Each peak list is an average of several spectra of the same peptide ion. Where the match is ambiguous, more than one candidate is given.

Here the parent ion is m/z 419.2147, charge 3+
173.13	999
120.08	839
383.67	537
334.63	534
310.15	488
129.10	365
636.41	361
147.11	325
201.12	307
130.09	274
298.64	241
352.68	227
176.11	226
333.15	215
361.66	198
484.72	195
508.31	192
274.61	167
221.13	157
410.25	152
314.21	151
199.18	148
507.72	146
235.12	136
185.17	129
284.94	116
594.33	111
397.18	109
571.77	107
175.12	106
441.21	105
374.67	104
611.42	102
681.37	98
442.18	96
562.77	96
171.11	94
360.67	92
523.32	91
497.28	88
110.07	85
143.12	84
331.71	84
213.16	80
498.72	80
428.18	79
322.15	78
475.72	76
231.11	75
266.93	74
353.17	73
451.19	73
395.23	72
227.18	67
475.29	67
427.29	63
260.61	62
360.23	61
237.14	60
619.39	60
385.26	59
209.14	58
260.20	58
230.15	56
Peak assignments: 147.11 y(1) +K, 260.20 y(2) +I, 475.29 y(5) +GAS, 571.77 y(12)(2+), 171.11 b(2) +LG, 129.10 y(1)-H2O, 130.09 y(1)-NH3, 201.12 y(4)-NH3(2+), 562.77 y(12)-H2O(2+), 143.12 a(2), 230.15 a(3)
Possible sequences: {"LGSIGSDLGASIK and a potassium ion in place of a proton (+37.956 Da), position not fixed by the fragments": "highly likely, 90%"}
From protein: Sec-independent protein translocase protein TatA (tatA, P69428)

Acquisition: The sample is from Escherichia coli. Frag. method: HCD.